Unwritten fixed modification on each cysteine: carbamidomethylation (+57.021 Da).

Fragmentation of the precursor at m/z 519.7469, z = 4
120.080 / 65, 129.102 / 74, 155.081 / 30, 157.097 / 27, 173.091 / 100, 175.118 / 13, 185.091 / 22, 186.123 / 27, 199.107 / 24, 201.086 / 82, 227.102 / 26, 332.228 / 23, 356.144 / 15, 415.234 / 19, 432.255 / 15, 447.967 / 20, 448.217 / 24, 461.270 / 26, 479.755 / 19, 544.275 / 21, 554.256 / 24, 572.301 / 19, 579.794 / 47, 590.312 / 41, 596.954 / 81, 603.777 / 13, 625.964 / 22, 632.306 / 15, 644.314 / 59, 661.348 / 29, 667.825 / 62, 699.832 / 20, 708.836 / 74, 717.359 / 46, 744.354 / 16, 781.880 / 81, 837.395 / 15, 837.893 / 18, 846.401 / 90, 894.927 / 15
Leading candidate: AESPEEVACRKEEEERK
Posterior probability: 0.99
Calculated mass: 2074.9589 Da
Error: -0.2 ppm
Protein's organism: Homo sapiens
Measured neutral mass: 2074.958 Da
Stretches of unproven order: A1-E2, C9-E14, E15-K17
Assignments:
120.080 / 65 (?), 129.102 / 74 (y1-H2O), 155.081 / 30 (?), 157.097 / 27 (internal SP-CO), 173.091 / 100 (a2), 175.118 / 13 (?), 185.091 / 22 (internal SP), 186.123 / 27 (?), 199.107 / 24 (internal PE-CO), 201.086 / 82 (b2), 227.102 / 26 (internal PE), 332.228 / 23 (?), 356.144 / 15 (internal PEE), 415.234 / 19 (?), 432.255 / 15 (y3), 447.967 / 20 (y14^4), 448.217 / 24 (y14^4 13C), 461.270 / 26 (?), 479.755 / 19 (?), 544.275 / 21 (y4-NH3), 554.256 / 24 (?), 572.301 / 19 (?), 579.794 / 47 (?), 590.312 / 41 (?), 596.954 / 81 (y14^3), 603.777 / 13 (?), 625.964 / 22 (y15^3), 632.306 / 15 (y9^2), 644.314 / 59 (?), 661.348 / 29 (?), 667.825 / 62 (y10^2), 699.832 / 20 (?), 708.836 / 74 (?), 717.359 / 46 (y11^2), 744.354 / 16 (?), 781.880 / 81 (y12^2), 837.395 / 15 (y13-H2O^2), 837.893 / 18 (y13-NH3^2), 846.401 / 90 (y13^2), 894.927 / 15 (y14^2)

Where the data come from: The sample is from Homo sapiens. Conditions of this sample: clinical group: histologically normal; time: fetal; material: testis; extract: basic reversed-phase peptide fractionation; method: basic reversed-phase fractionation, LTQ Orbitrap Elite; fraction: 14. Digest: trypsin. Fragmentation by HCD.